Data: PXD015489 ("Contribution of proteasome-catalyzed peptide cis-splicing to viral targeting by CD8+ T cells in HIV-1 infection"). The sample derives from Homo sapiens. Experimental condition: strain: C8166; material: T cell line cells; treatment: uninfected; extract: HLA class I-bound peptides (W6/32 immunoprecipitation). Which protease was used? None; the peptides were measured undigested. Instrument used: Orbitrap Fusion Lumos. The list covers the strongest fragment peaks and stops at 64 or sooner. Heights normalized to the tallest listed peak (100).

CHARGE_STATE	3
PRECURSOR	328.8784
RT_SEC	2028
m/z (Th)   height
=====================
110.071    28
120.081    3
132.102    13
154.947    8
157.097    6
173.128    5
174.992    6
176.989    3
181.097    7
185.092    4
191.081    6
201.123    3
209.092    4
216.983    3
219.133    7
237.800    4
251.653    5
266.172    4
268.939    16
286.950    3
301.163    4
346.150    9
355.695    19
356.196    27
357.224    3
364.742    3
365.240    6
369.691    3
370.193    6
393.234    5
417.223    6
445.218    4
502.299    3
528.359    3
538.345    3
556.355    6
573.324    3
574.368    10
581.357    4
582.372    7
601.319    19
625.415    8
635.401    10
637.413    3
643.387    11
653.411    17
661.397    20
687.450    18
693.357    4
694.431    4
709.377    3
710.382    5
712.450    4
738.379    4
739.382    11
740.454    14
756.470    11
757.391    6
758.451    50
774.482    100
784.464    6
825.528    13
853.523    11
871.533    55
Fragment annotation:
y1 132.102
y2-H2O 201.123
y2 219.133
internal SIR 357.224
y5-H2O 556.355
y5 574.368
internal PSIRK 582.372
internal PSIRKA 653.411
y6 687.450
y7-H2O 756.470
y7 774.482
a8 825.528
b8 853.523
y8 871.533
What it could be:
#1 LPSIRKASL, probability 99%
Chemical formula: C44H81N13O12
Matched intensity: 40%
Bonds covered: 6 of 8
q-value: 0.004
Source protein: E3 ubiquitin-protein ligase HECTD1 (HECTD1, Q9ULT8)
Protein's organism: Homo sapiens
Observed mass: 983.613 Da